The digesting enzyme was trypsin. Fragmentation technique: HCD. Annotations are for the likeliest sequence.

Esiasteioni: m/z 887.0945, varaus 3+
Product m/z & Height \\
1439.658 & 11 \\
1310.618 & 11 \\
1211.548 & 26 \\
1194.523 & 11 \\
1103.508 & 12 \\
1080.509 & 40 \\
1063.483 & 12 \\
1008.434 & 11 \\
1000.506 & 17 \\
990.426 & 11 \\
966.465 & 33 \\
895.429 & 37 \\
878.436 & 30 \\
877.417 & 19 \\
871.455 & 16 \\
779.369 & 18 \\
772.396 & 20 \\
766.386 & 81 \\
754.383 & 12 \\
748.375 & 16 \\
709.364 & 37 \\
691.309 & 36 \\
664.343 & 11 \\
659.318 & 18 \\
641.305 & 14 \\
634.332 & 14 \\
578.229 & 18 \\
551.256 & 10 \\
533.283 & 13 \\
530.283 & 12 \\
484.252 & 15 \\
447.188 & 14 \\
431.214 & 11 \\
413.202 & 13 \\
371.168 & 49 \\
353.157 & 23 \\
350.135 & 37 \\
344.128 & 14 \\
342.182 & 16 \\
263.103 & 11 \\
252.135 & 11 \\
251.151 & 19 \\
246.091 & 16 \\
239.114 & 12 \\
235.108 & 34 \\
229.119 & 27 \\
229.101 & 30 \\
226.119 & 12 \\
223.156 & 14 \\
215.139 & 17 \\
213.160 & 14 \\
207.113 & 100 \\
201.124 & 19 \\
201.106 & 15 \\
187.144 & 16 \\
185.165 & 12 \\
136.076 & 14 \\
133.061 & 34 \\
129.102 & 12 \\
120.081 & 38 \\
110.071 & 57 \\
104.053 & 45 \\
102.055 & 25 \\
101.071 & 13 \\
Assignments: 207.113 a2, 766.386 y7, 110.071 Imm-H, 371.168 y3, 104.053 Imm-M, 1080.509 y10, 120.081 Imm-F, 350.135 b3, 709.364 y6, 895.429 y8, 691.309 b6, 133.061 y1, 235.108 b2, 966.465 y9, 229.101 internal PM, 229.119 internal VE, 1211.548 y11, 102.055 Imm-E, 353.157 y3-H2O, 251.151 internal LH, 877.417 y8-H2O, 201.124 internal IS, 578.229 b5, 215.139 internal TL, 748.375 y7-H2O, 246.091 internal MN, 187.144 internal TL-CO, 201.106 internal PM-CO, 484.252 y4, 344.128 internal DPM, 223.156 internal LH-CO, 213.160 internal LV, 447.188 b4, 101.071 Imm-Q, 1063.483 y10-NH3, 226.119 internal PQ, 239.114 internal HT, 185.165 internal LV-CO, 1103.508 b10-H2O, 990.426 b9-H2O, 1194.523 y11-NH3, 1439.658 y13, 263.103 internal FD, 1310.618 y12, 1008.434 b9, 431.214 internal ISET
Proposed sequence: SFDPMISETLVEVMNAEGPQLHTN (0.90)
PTMs: none | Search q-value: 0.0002